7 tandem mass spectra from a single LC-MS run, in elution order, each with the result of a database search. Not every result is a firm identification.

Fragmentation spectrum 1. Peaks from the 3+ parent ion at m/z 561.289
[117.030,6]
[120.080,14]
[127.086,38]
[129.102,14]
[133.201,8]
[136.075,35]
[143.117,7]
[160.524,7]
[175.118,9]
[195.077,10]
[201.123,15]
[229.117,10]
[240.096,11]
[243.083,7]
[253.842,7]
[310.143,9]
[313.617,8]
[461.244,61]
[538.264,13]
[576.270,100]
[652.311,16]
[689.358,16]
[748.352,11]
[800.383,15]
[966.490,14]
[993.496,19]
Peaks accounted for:
* 175.118 = y1 +R
* 461.244 = y4 +ANT
* 576.270 = y5 +D
* 689.358 = y6 +I
* 229.117 = b2 +VE
* 538.264 = b5 +TAH
* 993.496 = b9
* 800.383 = y7-NH3
* 201.123 = a2
Match: VETAHVVEQIDANTR
P(correct): 0.90
Modifications: none; Matched intensity: 54%; Bonds covered: 6 of 14; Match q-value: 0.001

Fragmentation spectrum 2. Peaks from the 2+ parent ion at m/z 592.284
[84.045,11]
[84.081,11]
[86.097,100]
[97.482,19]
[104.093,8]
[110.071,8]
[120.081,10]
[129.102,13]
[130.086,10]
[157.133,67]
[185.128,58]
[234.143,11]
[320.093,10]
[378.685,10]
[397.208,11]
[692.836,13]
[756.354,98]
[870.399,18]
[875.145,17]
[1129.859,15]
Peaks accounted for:
* 234.143 = y2 +SK
* 397.208 = y3 +Y
* 756.354 = y6 +PDF
* 378.685 = y6^2+
* 870.399 = y7 +N
* 185.128 = b2 +LA
* 129.102 = y1-H2O
* 130.086 = y1-NH3
* 157.133 = a2
* 84.045 = E-H2O immonium
* 84.081 = K-NH3 immonium
* 86.097 = L/I immonium
* 120.081 = F immonium
Match: LAENPDFYSK
P(correct): 0.99
Modifications: none; Matched intensity: 83%; Bonds covered: 5 of 9; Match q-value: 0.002

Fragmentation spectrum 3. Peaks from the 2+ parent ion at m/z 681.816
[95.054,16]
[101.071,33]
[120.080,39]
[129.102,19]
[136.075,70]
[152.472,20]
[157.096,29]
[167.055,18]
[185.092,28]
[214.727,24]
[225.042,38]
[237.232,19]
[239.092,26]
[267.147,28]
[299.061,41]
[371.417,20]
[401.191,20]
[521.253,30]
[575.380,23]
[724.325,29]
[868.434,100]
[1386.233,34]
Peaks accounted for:
* 521.253 = y5
* 868.434 = y8 +FSI
* 185.092 = b2 +SP
* 129.102 = y1-H2O
* 157.096 = a2
* 120.080 = F immonium
* 136.075 = Y immonium
Match: SPYM[Oxidation]FSIGDTTK
P(correct): 0.90
Modifications: oxidation on M4; Matched intensity: 45%; Bonds covered: 3 of 11; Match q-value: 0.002

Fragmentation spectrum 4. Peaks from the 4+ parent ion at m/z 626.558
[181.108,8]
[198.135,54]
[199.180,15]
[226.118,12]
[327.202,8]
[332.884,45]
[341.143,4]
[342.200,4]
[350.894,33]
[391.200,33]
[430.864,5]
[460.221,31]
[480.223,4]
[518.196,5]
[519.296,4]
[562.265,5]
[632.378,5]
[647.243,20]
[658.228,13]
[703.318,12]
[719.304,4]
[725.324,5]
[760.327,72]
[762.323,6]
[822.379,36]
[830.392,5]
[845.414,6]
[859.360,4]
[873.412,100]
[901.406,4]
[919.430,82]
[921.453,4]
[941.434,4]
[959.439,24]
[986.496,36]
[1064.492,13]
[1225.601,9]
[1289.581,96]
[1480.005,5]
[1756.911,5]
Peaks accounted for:
* 391.200 = y3 +PM[Oxidation]K
* 519.296 = y4 +K
* 632.378 = y5 +I
* 1064.492 = y9
* 518.196 = b4
* 647.243 = b5 +E
* 760.327 = b6 +L
* 873.412 = b7 +I
* 986.496 = b8 +L
* 327.202 = y3-CH4SO
* 1225.601 = y11-CH4SO
* 226.118 = b2-NH3
* 341.143 = b3-NH3
* 845.414 = a7
* 342.200 = int LID
* 658.228 = int PQDDSD
Match: KNDC[Carbamidomethyl]ELILIDPQDDSDIKPM[Oxidation]K
P(correct): 0.99
Modifications: carbamidomethylation on C4 and oxidation on M20; Matched intensity: 41%; Bonds covered: 9 of 20; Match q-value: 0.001

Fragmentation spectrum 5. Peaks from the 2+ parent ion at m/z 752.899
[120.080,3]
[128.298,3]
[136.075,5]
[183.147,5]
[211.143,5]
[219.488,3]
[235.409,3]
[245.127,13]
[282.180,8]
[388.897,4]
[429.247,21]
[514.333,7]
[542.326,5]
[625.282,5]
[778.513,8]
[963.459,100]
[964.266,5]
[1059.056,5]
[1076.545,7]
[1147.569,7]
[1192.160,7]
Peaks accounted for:
* 963.459 = y9
* 1076.545 = y10 +I
* 1147.569 = y11 +A
* 245.127 = b2 +FP
* 429.247 = b4 +IA
* 542.326 = b5 +I
* 514.333 = a5
* 183.147 = int PI-CO
* 211.143 = int PI
* 282.180 = int PIA
* 120.080 = F immonium
Match: FPIAIPETESVSSK
P(correct): 0.90
Modifications: none; Matched intensity: 79%; Bonds covered: 4 of 13; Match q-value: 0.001

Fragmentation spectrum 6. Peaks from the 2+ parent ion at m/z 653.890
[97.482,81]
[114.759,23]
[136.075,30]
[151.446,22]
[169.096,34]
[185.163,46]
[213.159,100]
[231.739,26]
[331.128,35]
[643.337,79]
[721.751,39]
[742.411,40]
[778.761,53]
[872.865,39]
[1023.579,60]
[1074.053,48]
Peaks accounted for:
* 643.337 = y5
* 742.411 = y6 +V
* 1023.579 = y9 +PAI
* 213.159 = b2 +IV
* 185.163 = a2
* 169.096 = int AP
Match: IVAPAIVPLREE
P(correct): 0.45
Other contenders: LVAPAIVPLREE (0.45)
Leucine and isoleucine cannot be told apart here.

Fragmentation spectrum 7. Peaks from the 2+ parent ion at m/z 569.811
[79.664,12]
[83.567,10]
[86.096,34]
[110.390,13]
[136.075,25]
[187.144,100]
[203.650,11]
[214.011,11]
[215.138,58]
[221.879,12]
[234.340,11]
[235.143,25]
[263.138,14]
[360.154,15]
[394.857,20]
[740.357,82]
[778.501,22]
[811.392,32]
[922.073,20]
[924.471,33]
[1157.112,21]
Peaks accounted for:
* 740.357 = y6
* 811.392 = y7 +A
* 924.471 = y8 +L
* 215.138 = b2 +TL
* 187.144 = a2
* 360.154 = int PFD
* 86.096 = L/I immonium
Match: TLLAPFDFSK
P(correct): 0.90
Modifications: none; Matched intensity: 61%; Bonds covered: 3 of 9; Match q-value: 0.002

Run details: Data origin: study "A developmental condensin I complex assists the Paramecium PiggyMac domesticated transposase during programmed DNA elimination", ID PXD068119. Sample from Paramecium tetraurelia. The study asks how the Paramecium PiggyMac (Pgm) domesticated transposase and its PgmL partners are targeted during programmed DNA elimination. Proximity labelling proteomes of Pgm and PgmL4a revealed condensin I subunits, and immunoprecipitations of a developmental condensin tested its physical links to the cleavage machinery. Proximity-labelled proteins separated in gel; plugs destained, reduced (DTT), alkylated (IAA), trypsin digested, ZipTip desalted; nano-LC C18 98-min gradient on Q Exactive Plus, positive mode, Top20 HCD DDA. The digestion used trypsin.